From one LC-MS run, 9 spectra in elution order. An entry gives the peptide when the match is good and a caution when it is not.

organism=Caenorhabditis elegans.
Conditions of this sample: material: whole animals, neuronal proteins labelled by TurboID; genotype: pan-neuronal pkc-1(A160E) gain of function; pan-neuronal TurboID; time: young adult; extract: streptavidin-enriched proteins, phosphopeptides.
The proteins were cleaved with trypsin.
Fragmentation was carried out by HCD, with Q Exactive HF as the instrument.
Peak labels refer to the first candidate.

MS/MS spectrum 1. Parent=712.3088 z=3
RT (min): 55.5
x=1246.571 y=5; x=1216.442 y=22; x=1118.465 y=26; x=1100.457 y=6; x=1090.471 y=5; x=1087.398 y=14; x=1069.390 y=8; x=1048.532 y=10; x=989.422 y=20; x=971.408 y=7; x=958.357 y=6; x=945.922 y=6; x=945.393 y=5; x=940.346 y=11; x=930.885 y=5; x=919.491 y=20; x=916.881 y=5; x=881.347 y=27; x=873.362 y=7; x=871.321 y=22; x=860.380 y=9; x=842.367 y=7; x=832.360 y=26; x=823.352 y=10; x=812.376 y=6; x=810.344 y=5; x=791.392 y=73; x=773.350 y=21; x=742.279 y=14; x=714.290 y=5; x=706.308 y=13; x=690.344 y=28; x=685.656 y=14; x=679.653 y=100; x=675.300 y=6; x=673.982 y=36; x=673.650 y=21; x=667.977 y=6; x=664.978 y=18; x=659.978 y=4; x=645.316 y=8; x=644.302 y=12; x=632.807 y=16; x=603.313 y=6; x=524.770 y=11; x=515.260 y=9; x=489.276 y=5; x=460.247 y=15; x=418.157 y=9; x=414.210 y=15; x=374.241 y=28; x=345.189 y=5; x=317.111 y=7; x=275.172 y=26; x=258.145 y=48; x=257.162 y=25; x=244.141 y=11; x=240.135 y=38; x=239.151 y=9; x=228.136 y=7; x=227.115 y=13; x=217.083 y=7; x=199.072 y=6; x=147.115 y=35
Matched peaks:
147.115  y1+
199.072  int(ES-H2O)
217.083  int(ES)
227.115  b2-NH3+
228.136  int(VQ)
244.141  b2+
257.162  y2-H2O+
258.145  y2-NH3+
275.172  y2+
317.111  int(SND)
345.189  b3+
374.241  y3+
414.210  b4-H3PO4+
418.157  int(TSND)
460.247  y8++
515.260  b5-H3PO4+
524.770  y9++
603.313  y5+
632.807  y11++
644.302  b6-H3PO4+
679.653  p-H3PO4+++
690.344  y6+
706.308  p-H2O+++
714.290  b12-H2O++
742.279  b6+
773.350  b7-H3PO4+
791.392  y7+
812.376  y14++
832.360  b15-H3PO4++
860.380  b8-H3PO4+
871.321  b7+
881.347  b15++
919.491  y8+
930.885  b16++
940.346  b8-H2O+
945.922  b17-H3PO4++
958.357  b8+
989.422  b9-H3PO4+
1048.532  y9+
1069.390  b9-H2O+
1087.398  b9+
1118.465  b10-H3PO4+
1216.442  b10+
1246.571  b11-H3PO4+
Candidate peptides:
- SRTS[Phospho]TEESEEKTSNDVQK (probable)
Error: -0.8 ppm
Order not fixed by the main ion series: S1-R2, T5-E6, N14-D15

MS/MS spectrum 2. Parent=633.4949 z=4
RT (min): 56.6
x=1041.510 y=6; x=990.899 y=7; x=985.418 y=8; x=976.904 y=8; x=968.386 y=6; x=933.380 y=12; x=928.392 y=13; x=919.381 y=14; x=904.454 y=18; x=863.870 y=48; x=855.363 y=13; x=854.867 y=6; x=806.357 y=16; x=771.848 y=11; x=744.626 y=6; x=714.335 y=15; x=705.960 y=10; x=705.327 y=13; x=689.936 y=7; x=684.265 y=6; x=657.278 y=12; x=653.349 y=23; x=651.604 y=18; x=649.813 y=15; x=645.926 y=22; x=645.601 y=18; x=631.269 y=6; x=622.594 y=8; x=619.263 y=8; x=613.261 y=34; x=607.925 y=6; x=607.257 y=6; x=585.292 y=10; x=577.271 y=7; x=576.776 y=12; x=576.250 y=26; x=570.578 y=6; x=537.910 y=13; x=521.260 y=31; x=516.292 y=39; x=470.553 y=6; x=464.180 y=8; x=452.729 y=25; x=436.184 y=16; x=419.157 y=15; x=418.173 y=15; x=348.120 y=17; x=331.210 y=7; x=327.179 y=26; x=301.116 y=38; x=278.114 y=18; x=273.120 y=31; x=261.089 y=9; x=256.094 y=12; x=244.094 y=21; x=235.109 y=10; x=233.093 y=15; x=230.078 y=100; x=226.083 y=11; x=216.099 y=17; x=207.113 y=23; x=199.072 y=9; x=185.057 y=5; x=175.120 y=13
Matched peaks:
175.120  y1+
207.113  int(AY-CO)
216.099  int(NE-CO)
226.083  int(NE-H2O)
230.078  b3+
235.109  int(AY)
244.094  int(NE)
273.120  a4+
278.114  int(YN)
301.116  b4+
327.179  y6++
331.210  y3+
436.184  a5+
452.729  y9++
464.180  b5+
516.292  y5+
521.260  y10++
576.776  y11-NH3++
585.292  y11++
649.813  y12++
653.349  y6+
689.936  y18+++
705.327  y13-H2O++
714.335  y13++
771.848  y14++
806.357  y15-H3PO4++
863.870  y16-H3PO4++
904.454  y9+
928.392  y17-H3PO4++
985.418  y18-H3PO4++
1041.510  y10+
Candidate peptides:
- GGDAYNEDS[Phospho]DEEQHGGHHGQGVR (confident)
Error: -1.0 ppm
Order not fixed by the main ion series: G1-D3, N6-S9, G15-H17, G19-Q20, G21-V22

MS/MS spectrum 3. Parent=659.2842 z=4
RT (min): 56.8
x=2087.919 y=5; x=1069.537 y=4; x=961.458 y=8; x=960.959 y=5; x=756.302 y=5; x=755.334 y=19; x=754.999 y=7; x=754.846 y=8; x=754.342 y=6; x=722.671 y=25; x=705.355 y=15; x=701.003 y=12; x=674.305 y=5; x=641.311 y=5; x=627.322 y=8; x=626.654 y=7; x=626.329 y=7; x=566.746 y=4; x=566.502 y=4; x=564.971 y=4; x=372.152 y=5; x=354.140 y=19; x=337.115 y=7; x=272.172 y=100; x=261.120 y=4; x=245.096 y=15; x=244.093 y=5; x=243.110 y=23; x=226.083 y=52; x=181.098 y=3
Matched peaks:
226.083  b2-H2O+
243.110  int(NQ)
244.093  b2+
245.096  int(PM[Oxidation])
272.172  y2+
354.140  b3-H2O+
372.152  b3+
566.502  y19++++
705.355  y12-H3PO4++
754.342  y12++
754.846  y12++ isotope
754.999  y19+++
755.334  y19+++ isotope
960.959  y17-H3PO4++
961.458  y17-H3PO4++ isotope
Candidate peptides:
- ENQPM[Oxidation]TDSAHPEKEEQEAKS[Phospho]PR (possible)

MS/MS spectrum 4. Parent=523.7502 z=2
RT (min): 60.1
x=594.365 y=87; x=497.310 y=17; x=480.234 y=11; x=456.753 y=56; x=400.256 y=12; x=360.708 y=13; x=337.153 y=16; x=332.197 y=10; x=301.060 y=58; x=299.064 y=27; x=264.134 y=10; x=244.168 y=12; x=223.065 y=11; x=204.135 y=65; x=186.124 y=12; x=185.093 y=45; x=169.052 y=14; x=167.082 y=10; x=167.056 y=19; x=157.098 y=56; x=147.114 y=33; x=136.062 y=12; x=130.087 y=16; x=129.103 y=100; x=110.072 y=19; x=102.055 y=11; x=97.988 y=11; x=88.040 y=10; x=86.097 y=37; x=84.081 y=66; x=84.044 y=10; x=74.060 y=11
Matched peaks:
74.060  imm. T
84.081  imm. K-NH3
129.103  y1-H2O+
130.087  y1-NH3+
147.114  y1+
157.098  a2+
167.082  b2-H2O+
185.093  b2+
186.124  y2-H2O+
204.135  y2+
332.197  y7-H3PO4++
400.256  y4+
480.234  y9++
497.310  y5+
594.365  y6+
Candidate peptides:
- SPTS[Phospho]PPPVGK (probable)
Error: +1.3 ppm
Order not fixed by the main ion series: T3-S4, P7-V8

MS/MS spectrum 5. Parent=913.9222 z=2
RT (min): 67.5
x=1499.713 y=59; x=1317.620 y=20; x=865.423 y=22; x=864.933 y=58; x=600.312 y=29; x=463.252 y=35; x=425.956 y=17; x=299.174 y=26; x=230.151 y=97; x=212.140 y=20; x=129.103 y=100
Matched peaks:
129.103  y1-H2O+
212.140  b2-H2O+
230.151  b2+
299.174  b3-H3PO4+
463.252  y4+
600.312  y5+
864.933  p-H3PO4++
1317.620  y11+
1499.713  y13-H3PO4+
Candidate peptides:
- TKS[Phospho]IETMNEIHTSQK (likely)
- TKSIET[Phospho]MNEIHTSQK (unlikely)
The doubt is over which residue is modified.

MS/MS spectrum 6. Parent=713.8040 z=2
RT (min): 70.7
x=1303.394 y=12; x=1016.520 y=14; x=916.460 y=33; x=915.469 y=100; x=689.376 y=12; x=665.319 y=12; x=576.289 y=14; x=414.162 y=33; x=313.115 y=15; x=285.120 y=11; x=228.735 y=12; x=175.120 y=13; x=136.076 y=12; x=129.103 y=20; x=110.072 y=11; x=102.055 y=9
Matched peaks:
102.055  imm. E
110.072  imm. H
136.076  imm. Y
175.120  y1+
313.115  b3-H3PO4+
414.162  b4-H3PO4+
576.289  y4+
689.376  y5+
915.469  y7+
1016.520  y8+
Candidate peptides:
- NS[Phospho]ETPELHYTR (probable)
- NSET[Phospho]PELHYTR (unlikely)
The doubt is over which residue is modified.
Error: +0.6 ppm
Order not fixed by the main ion series: N1-E3, P5-E6, H8-T10

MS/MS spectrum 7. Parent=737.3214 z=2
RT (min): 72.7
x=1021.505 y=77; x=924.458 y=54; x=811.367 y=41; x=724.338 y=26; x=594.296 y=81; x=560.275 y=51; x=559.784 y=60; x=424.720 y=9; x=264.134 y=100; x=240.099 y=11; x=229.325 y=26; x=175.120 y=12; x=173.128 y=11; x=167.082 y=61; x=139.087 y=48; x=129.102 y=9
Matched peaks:
175.120  y1+
559.784  y10++
594.296  y11-H3PO4++
724.338  y6+
811.367  y7+
924.458  y8+
1021.505  y9+
Candidate peptides:
- STS[Phospho]PPLSYGQSNR (probable)
Error: -1.0 ppm
Order not fixed by the main ion series: S1-S3, Y8-N12

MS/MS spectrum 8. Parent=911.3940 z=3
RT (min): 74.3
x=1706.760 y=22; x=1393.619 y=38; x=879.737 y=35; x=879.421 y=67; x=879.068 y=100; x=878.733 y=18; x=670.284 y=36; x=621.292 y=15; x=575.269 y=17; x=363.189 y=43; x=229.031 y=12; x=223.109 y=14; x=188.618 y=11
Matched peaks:
223.109  a2+
363.189  y3+
575.269  y5+
621.292  y11-H3PO4++
670.284  y11++
878.733  p-H3PO4+++
1393.619  b12+
1706.760  b15+
Candidate peptides:
- YSNLDDRTELGEPTDQRS[Phospho]PDSEK (possible)
- YSNLDDRTELGEPT[Phospho]DQRSPDSEK (unlikely)
The doubt is over which residue is modified.

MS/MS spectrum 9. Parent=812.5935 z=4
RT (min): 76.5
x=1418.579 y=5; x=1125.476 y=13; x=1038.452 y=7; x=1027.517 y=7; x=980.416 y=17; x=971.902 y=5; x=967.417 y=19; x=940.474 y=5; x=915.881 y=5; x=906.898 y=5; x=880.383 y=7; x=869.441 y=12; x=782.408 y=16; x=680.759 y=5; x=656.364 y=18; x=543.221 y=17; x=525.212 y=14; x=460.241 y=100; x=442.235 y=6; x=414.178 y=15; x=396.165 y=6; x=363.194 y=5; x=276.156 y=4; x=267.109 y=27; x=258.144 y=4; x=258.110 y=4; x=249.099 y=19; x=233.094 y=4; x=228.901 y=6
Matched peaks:
249.099  b2-H2O+
258.110  int(QE)
258.144  y2-H2O+
267.109  b2+
276.156  y2+
396.165  b3-H2O+
414.178  b3+
442.235  y4-H2O+
460.241  y4+
525.212  b4-H2O+
543.221  b4+
656.364  y6+
680.759  b11++
782.408  y8-H3PO4+
869.441  y9-H3PO4+
880.383  y8+
915.881  b16++
940.474  y10-H3PO4+
967.417  y9+
971.902  b17-NH3++
980.416  b17++
1027.517  y11-H3PO4+
1038.452  y10+
1125.476  y11+
Candidate peptides:
- EHFEPEDDHSHVVGSQEYSASGS[Phospho]PVPSEK (confident)
Error: +1.0 ppm
Order not fixed by the main ion series: E1-H2, P5-H11, V12-Q16, G22-S23, P24-V25, P26-S27, E28-K29